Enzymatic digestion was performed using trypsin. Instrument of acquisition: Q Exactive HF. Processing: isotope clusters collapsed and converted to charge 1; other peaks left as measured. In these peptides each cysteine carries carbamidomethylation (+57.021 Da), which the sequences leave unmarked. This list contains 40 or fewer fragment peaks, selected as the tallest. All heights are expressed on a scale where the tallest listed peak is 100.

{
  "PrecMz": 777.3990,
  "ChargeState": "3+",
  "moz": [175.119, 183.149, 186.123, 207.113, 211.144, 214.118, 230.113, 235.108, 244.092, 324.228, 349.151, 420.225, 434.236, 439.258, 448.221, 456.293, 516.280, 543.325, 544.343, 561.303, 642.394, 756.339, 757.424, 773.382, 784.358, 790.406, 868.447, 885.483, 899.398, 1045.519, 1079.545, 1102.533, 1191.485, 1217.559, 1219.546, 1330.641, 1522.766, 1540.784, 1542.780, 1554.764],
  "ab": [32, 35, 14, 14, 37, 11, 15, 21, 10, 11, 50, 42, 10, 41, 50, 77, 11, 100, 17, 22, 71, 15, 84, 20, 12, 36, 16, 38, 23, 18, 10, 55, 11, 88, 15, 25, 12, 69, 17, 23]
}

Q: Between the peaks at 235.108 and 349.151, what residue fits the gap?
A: The interval measures 114.043 and matches asparagine (N), residue mass 114.043.

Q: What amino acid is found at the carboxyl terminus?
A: R (arginine).

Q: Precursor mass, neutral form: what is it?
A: Applying (m/z − 1.00728) × 3 yields 2329.175 Da.

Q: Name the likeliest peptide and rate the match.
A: YANVITQPLIDGCQDVSPAIR
Confidence in the match: 99%

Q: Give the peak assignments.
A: 543.325 = y(5), 1217.559 = y(11), 757.424 = y(7), 456.293 = y(4), 642.394 = y(6), 1540.784 = y(14), 1102.533 = y(10), 448.221 = b(4), 349.151 = b(3), 420.225 = a(4), 439.258 = int PLID, 885.483 = y(8), 211.144 = int PL, 790.406 = b(7), 183.149 = int PL-CO, 175.119 = y(1), 1330.641 = y(12), 561.303 = b(5), 235.108 = b(2), 773.382 = b(7)-NH3, 1045.519 = y(9), 868.447 = y(8)-NH3, 230.113 = int TQ, 207.113 = a(2), 186.123 = int NV-CO, 1522.766 = y(14)-H2O, 324.228 = int PLI, 214.118 = int NV, 244.092 = int QD, 434.236 = y(8)-H2O++

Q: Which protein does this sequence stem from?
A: Importin N-terminal domain-containing protein (BJF96_g9020, A0AA45AI77), residues 907 to 927 (other genes whose proteins hold it: 1).

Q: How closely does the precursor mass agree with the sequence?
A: Referenced to the computed m/z of 777.3985, the error is +0.7 ppm.